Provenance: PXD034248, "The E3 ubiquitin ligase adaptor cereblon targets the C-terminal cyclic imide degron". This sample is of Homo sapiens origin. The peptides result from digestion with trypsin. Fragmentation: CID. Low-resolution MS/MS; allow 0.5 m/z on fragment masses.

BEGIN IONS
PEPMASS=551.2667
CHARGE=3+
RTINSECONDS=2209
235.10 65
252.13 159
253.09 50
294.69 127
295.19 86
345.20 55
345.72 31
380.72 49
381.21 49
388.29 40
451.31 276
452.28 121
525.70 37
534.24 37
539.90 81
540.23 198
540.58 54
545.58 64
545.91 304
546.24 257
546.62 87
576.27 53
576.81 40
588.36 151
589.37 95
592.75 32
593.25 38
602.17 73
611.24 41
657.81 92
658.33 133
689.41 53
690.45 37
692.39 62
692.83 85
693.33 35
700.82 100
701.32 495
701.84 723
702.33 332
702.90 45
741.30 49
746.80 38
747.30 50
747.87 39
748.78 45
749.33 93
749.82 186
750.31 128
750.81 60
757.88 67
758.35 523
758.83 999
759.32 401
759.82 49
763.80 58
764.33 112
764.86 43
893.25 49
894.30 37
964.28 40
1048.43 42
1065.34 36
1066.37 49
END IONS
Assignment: HNSYTC(+57.02)EATHK(+304.21) (highly likely, 90%)
Modifications: carbamidomethylation on C6 and a TMTpro tag on K11 | Formula: C63[13C]7H107N19[15N]2O23S | Precursor mass error: +2.3 ppm | Matched intensity: 25% | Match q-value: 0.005
Identified fragments:
b(2)-NH3: 235.10
b(2): 252.13
y(2)^2+: 294.69
y(1): 451.31
y(2): 588.36
y(8)^2+: 657.81
y(3): 689.41
y(9)^2+: 701.32
y(10)-NH3^2+ or y(10)-H2O^2+: 749.33
y(10)^2+: 758.35